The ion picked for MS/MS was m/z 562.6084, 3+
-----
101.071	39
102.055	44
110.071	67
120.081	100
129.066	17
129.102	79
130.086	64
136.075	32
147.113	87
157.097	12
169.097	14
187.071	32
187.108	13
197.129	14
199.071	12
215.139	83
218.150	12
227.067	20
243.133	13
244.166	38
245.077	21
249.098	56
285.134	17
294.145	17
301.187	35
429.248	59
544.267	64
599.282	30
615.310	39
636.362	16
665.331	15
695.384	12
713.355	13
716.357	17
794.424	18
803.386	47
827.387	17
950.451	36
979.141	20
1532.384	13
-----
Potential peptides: {"EDLLQHFSTAN[Deamidated]QGPK": 0.95}
Error: -1.4 ppm
Explained intensity: 69%
Neutral mass: 1684.803 Da
Labelled peaks:
* 120.081 = F immonium
* 147.113 = y1
* 129.102 = y1-H2O
* 110.071 = H immonium
* 544.267 = y5
* 130.086 = y1-NH3
* 429.248 = y4
* 803.386 = y8
* 102.055 = a1
* 101.071 = Q immonium
* 615.310 = y6
* 244.166 = y2
* 950.451 = y9
* 301.187 = y3
* 187.071 = int AN[Deamidated]
* 599.282 = y11-H2O++
* 245.077 = b2
* 227.067 = b2-H2O
* 716.357 = y7
* 285.134 = int HF

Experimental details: The biological source of the sample is Homo sapiens. Experimental condition: method: Q Exactive, LC-MS/MS. Digestion of the proteins employed trypsin. The fragmentation method was HCD.